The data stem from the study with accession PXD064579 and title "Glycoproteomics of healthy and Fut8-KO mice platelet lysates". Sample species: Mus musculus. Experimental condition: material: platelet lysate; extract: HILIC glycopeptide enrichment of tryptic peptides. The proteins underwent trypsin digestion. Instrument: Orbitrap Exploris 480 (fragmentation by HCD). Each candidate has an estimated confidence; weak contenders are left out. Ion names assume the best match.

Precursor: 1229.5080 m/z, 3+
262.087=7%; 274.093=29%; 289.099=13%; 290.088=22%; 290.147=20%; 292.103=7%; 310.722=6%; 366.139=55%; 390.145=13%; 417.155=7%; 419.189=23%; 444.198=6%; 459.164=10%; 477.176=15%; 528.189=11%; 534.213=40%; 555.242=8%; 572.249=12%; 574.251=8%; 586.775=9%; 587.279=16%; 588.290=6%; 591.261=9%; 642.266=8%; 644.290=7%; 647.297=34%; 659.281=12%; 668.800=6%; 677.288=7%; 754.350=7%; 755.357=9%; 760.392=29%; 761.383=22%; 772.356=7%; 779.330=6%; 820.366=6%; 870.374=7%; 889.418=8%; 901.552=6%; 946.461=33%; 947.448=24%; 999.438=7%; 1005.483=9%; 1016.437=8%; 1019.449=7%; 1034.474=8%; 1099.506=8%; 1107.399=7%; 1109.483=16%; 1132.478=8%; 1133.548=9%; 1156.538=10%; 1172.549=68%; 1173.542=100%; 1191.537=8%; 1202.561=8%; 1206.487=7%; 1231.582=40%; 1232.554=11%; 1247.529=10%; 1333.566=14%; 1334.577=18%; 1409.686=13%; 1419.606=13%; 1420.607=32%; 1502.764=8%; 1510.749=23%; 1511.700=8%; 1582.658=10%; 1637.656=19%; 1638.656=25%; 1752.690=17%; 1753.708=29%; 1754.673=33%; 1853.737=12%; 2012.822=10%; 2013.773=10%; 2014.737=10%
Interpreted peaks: 290.147 is y2; 419.189 is y3; 534.213 is y4; 647.297 is y5; 760.392 is y6; 889.418 is y7; 946.461 is y8; 1172.549 is y10; 586.775 is y10^2+; 1419.606 is y12; 262.087 is b2; 390.145 is b3; 477.176 is b4; 677.288 is b6; 1420.607 is b12; 459.164 is b4-18; 572.249 is b5-18; 659.281 is b6-18; 772.356 is b7-18; 1016.437 is b9-17; 417.155 is int(C(+57.02)QQ)
Possible sequences:
- TC(+57.02)QSLSINEVC(+57.02)QQQC(+57.02)VDGC(+57.02)SC(+57.02)PEGELLDEDR, high
Formula: C143H232N44O60S5
Calculated mass: 3685.5059 Da
Precursor mass error: -1.0 ppm
Matched intensity: 33%
Bonds covered: 14 of 30
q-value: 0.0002
Protein: von Willebrand factor (Vwf, Q8CIZ8)
Taxon: Mus musculus